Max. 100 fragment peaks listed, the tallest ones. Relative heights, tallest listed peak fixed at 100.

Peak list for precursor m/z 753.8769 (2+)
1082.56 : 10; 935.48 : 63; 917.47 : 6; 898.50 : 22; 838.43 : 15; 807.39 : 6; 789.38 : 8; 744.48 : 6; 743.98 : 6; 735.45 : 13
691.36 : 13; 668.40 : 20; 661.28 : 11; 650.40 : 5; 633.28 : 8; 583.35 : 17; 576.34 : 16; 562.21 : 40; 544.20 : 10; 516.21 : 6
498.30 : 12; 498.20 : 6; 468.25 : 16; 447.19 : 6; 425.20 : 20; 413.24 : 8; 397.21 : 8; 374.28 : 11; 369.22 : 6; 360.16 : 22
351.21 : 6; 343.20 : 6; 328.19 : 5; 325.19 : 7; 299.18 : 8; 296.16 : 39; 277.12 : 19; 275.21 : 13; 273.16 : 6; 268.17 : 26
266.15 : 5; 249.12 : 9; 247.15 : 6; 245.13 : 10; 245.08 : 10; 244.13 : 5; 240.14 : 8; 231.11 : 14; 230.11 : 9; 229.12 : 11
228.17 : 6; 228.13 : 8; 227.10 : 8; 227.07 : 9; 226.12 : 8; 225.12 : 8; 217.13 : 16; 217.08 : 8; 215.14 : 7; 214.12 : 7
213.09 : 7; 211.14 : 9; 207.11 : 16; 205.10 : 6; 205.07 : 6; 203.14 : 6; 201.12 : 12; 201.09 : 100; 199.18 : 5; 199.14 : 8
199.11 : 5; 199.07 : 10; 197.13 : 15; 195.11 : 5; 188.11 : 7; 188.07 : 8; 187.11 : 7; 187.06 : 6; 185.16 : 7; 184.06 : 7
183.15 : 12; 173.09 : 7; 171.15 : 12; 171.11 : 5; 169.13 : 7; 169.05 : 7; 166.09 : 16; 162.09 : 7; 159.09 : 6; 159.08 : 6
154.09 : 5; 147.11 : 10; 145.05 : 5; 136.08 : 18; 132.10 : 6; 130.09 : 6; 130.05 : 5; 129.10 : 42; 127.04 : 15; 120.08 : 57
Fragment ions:
147.11: y1 +K
275.21: y2 +K
374.28: y3 +V
576.34: y5 +SD
691.36: y6 +D
838.43: y7 +F
935.48: y8 +P
468.25: y8++
1082.56: y9 +F
225.12: b2 +[Gln->pyro-Glu]-QL
296.16: b3 +A
425.20: b4 +E
129.10: y1-H2O
130.09: y1-NH3
917.47: y8-H2O
207.11: b2-H2O
197.13: a2
268.17: a3
397.21: a4
360.16: int PFD
447.19: int PFDS
562.21: int PFDSD
661.28: int PFDSDV
120.08: Imm-F
Likeliest peptide: [Gln->pyro-Glu]-QLAEFPFDSDVKK
Confidence: near certain
Modified residues: cyclisation to pyroglutamate on the N-terminus
Elemental formula: C70H103N15O22
Calculated mass: 1505.7402 Da
Error: -0.6 ppm
Share of listed intensity explained: 40%
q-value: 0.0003

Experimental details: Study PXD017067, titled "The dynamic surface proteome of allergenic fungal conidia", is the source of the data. The peptides come from proteins digested with trypsin. The mass spectrometer used for acquisition was Q Exactive.